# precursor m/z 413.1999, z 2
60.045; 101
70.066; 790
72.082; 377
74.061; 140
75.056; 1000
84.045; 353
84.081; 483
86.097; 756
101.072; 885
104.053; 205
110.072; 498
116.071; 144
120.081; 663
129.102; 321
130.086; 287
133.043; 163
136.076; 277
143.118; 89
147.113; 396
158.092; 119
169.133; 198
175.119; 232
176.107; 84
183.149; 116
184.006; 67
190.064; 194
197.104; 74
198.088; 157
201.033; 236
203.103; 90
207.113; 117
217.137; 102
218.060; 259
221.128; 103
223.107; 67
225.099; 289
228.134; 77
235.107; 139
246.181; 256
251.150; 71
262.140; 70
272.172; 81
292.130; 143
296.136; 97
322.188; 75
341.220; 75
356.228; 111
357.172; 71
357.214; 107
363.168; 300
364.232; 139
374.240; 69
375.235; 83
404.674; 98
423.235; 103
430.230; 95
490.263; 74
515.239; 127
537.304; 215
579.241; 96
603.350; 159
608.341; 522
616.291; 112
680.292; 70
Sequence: GC[Carbamidomethyl]AYQVK - 99%
Elemental formula: C35H56N10O11S; Theoretical neutral mass: 824.3851 Da; Precursor error: +0.2 ppm; Bond coverage: 5 of 6; Stretches of unproven order: G1-C2
Marked peaks:
m/z 72.082: immonium V
m/z 84.045: immonium Q-NH3
m/z 84.081: immonium K-NH3
m/z 101.072: immonium Q
m/z 129.102: y_1-H2O
m/z 130.086: y_1-NH3
m/z 133.043: immonium C(cam)
m/z 136.076: immonium Y
m/z 147.113: y_1
m/z 190.064: a_2
m/z 218.060: b_2
m/z 246.181: y_2
m/z 356.228: y_3-H2O
m/z 357.214: y_3-NH3
m/z 363.168: int(AYQ)
m/z 374.240: y_3
m/z 537.304: y_4
m/z 608.341: y_5

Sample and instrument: Cleavage enzyme: trypsin. Fragmentation by HCD.